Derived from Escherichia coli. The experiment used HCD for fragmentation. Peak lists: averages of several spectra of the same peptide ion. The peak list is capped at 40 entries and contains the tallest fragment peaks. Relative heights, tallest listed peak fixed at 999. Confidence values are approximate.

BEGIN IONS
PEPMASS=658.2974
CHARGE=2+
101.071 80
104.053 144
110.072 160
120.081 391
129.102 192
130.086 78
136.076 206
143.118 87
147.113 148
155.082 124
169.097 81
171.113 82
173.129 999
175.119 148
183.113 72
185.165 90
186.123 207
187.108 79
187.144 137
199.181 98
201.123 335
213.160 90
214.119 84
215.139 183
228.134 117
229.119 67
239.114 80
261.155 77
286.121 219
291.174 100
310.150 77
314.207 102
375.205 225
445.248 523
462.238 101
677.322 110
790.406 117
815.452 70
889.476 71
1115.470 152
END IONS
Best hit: SLDDFEFSPMK, probability 0.90
PTMs: none
Formula: C59H86N12O20S
Explained intensity: 45%
Bonds covered: 4 of 10
Source protein: DNA translocase FtsK (ftsK, P46889)
Protein positions: 710-720
Species: Escherichia coli
Residues the ladder does not order: S1-L2, D3-F7, P9-M10
Fragment matches: 104.053 -> immonium M, 120.081 -> immonium F, 129.102 -> y1-H2O, 130.086 -> y1-NH3, 147.113 -> y1, 173.129 -> a2, 183.113 -> b2-H2O, 201.123 -> b2, 229.119 -> internal LD, 375.205 -> y3, 462.238 -> y4, 1115.470 -> y9